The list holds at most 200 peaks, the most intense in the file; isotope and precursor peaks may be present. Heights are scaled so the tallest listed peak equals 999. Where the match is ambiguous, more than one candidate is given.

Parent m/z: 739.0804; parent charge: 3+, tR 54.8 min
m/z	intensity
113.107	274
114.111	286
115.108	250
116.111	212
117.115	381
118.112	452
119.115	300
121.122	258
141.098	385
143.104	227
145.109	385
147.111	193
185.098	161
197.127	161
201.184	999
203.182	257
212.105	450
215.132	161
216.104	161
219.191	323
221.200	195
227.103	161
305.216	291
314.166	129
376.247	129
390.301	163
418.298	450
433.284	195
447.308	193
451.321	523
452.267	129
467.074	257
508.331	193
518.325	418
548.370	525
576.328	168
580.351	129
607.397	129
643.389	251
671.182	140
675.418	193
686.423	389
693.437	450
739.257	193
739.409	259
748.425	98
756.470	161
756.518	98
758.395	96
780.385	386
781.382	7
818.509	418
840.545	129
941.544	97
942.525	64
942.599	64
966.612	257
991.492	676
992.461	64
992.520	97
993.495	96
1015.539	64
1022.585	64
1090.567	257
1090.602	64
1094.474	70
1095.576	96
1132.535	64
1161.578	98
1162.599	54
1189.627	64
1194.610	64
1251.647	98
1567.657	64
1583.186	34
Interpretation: (itraq8)-QMTDPNVALTFLEK(itraq8)
Probability: 99%
Other possibilities: nothing close
Chemical formula: C85[13C]14H163N23[15N]2O29S
Calculated mass: 2214.2180 Da
Error: +0.6 ppm
Backbone bonds with an ion: 8 of 13
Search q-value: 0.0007
Observed mass: 2214.219 Da
Order not fixed by the main ion series: Q1-D4, P5-N6, T10-F11
Peak labels:
- y1+, 451.321
- y2+, 580.351
- y3+, 693.437
- y5+, 941.544
- b4+, 780.385
- b6+, 991.492
- b7+, 1090.567
- b8+, 1161.578
- y3-H2O+, 675.418
- reporter, 113.107
- reporter, 114.111
- reporter, 115.108
- reporter, 116.111
- reporter, 117.115
- reporter, 118.112
- reporter, 119.115
- reporter, 121.122
- b4+ isotope, 781.382

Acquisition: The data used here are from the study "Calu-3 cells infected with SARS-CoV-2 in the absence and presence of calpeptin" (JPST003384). Organism(s): Homo sapiens. Conditions of this sample: strain: Calu-3; material: cells. The protein sample was treated with trypsin for digestion. Mass spectrometer: TripleTOF 5600.